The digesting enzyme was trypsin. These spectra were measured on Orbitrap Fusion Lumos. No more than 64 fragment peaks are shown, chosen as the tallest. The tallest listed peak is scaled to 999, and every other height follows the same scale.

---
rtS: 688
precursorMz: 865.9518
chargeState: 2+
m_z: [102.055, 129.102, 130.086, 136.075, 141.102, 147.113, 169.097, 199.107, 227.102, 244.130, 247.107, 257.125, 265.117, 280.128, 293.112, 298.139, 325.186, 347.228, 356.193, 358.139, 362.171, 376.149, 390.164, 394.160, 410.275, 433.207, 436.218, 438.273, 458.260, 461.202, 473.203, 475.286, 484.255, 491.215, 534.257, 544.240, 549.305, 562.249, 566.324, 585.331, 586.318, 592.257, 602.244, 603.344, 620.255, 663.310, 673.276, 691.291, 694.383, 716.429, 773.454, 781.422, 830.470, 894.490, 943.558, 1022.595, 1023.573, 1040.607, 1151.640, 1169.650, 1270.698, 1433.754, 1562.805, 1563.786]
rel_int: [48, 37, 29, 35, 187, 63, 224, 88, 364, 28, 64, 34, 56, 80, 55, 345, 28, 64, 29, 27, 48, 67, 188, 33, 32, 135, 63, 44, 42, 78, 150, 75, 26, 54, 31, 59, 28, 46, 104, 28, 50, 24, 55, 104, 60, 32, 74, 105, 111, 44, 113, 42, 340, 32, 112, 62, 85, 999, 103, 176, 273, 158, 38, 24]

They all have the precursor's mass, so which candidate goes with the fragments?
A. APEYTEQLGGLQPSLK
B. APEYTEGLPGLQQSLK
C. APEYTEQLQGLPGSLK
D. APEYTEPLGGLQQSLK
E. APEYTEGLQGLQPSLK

Best fit: D
Totals of matched b and y ions: 13 for A, 17 for B, 13 for C, 19 for D and 13 for E.

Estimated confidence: high, 99%
Interpreted peaks: immonium E 102.055, y1-H2O 129.102, y1-NH3 130.086, immonium Y 136.075, a2 141.102, y1 147.113, b2 169.097, internal-PE-CO 199.107, internal-PE 227.102, internal-YT-H2O 247.107, internal-QQ 257.125, internal-YT 265.117, b3-H2O 280.128, internal-EY 293.112, b3 298.139, internal-PLGG 325.186, y3 347.228, internal-GGLQ 356.193, internal-EYT-H2O 376.149, internal-PEY 390.164, internal-EYT 394.160, a4 433.207, internal-PLGGL 438.273, y4-NH3 458.260, b4 461.202, y4 475.286, internal-PEYT 491.215, a5 534.257, b5-H2O 544.240, b5 562.249, y11++ 585.331, y5-NH3 586.318, y5 603.344, internal-PEYTE 620.255, b6-H2O 673.276, b6 691.291, y6 716.429, y7 773.454, y8 830.470, y9 943.558, y10-H2O 1022.595, y10-NH3 1023.573, y10 1040.607, y11-H2O 1151.640, y11 1169.650, y12 1270.698, y13 1433.754, y14 1562.805